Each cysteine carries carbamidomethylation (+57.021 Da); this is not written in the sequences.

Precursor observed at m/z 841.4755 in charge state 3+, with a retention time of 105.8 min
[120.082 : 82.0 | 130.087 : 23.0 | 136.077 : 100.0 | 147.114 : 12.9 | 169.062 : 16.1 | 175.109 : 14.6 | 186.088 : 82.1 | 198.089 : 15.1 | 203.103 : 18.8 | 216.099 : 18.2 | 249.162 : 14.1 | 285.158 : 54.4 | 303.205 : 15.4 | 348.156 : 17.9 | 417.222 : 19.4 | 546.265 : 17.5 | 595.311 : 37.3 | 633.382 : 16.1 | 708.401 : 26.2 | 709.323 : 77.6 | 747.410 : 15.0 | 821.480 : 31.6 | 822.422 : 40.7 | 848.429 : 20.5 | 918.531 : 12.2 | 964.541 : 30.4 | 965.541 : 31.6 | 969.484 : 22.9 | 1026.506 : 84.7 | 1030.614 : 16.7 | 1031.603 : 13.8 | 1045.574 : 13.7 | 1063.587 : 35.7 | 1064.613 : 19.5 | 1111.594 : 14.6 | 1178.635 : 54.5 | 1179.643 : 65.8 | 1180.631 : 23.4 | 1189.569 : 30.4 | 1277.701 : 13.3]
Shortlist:
#1 GQVLPAHTLLNTVDVE[+14.0157]LIYEGVK | 0.90
Modified residues: methylation on E16
Calculated monoisotopic mass: 2521.3792 Da
Intensity explained: 51%
Organism: Homo sapiens
Fragment matches:
y1-NH3+: 130.087
Y immonium: 136.077
y1+: 147.114
b2-NH3+: 169.062
b2+: 186.088
NT-H2O internal: 198.089
NT internal: 216.099
b3+: 285.158
y3+: 303.205
y5+: 595.311
y6+: 708.401
y7+: 821.480
y8+: 964.541
y8+ isotope: 965.541
b10+: 1030.614
y10+: 1178.635
b22-H2O++: 1179.643
y11+: 1277.701

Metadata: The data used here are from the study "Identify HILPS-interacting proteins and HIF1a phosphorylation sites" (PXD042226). This sample is of Homo sapiens origin. Sample details: material: RNA pull-down eluate; treatment: bait: biotinylated sense HILPS RNA. The peptides come from proteins digested with trypsin. Which instrument and fragmentation? Q Exactive and HCD.